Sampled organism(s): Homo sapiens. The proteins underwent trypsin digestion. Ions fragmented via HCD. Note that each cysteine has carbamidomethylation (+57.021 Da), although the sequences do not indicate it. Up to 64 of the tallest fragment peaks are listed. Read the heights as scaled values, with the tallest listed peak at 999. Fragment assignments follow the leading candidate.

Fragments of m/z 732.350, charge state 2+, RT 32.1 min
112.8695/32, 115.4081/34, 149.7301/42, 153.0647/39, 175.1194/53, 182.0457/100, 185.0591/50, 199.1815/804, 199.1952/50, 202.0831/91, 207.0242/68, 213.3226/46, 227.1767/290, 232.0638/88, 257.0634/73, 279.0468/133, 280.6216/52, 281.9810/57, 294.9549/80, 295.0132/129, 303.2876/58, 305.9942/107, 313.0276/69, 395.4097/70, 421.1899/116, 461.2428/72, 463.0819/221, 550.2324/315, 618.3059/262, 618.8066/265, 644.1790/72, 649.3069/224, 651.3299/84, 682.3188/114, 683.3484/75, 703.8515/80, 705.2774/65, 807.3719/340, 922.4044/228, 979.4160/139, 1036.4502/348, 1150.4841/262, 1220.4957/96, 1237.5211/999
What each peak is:
y1+: 175.1194
y3+: 421.1899
y4+: 550.2324
y5+: 649.3069
y7+: 807.3719
y8+: 922.4044
y9+: 979.4160
y10+: 1036.4502
y11+: 1150.4841
y12+: 1237.5211
b2+: 227.1767
y12-NH3+: 1220.4957
a2+: 199.1815
internal SN: 202.0831
What it could be:
#1 LISNGGDSAVEMDR, 0.99
Molecular formula: C58H98N18O24S | Matched intensity: 62% | Bonds covered: 10 of 13 | Precursor neutral mass: 1462.685 Da | Residues whose order the peaks leave open: S8-A9, M12-D13